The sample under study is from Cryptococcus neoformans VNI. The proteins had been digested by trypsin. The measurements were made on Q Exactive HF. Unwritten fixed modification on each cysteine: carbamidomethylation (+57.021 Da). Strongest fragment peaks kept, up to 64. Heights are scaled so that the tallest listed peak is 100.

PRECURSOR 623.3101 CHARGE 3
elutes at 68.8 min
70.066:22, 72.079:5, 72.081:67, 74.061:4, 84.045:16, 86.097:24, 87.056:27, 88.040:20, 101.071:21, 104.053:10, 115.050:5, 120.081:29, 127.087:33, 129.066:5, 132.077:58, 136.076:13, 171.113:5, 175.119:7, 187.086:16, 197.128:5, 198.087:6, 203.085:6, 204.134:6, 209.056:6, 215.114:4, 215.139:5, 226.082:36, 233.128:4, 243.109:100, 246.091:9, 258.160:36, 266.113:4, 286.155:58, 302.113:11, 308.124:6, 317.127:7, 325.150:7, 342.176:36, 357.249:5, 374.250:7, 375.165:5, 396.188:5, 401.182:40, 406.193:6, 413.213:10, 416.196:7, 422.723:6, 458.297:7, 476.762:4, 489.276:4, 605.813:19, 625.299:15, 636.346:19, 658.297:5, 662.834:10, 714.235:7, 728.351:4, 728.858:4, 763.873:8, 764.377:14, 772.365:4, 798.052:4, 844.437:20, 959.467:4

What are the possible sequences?
NQVAMNPYNTVFDAKR 99%

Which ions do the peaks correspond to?
ion	m/z
Imm-P	70.066
Imm-V	72.081
Imm-T	74.061
Imm-Q-NH3	84.045
a1	87.056
Imm-D	88.040
Imm-Q	101.071
Imm-M	104.053
Imm-F	120.081
Imm-Y	136.076
internal VA	171.113
y1	175.119
internal AM	203.085
a2	215.114
b2-NH3	226.082
b2	243.109
internal MN	246.091
internal AMN	317.127
b3-NH3	325.150
b3	342.176
y3	374.250
internal NPY	375.165
b4-NH3	396.188
b4	413.213
internal VAMN	416.196
y4	489.276
y10++	605.813
y5	636.346
b6	658.297
y11++	662.834
y12++	728.351
y12++ iso1	728.858
y13++	763.873
y13++ iso1	764.377
Probable second peptide in the scan: VWDPSSDTPLK, charge 2, m/z 622.81; its peaks: b2 286.155, y3 357.249, b3 401.182, y4 458.297, y8 844.437, y9 959.467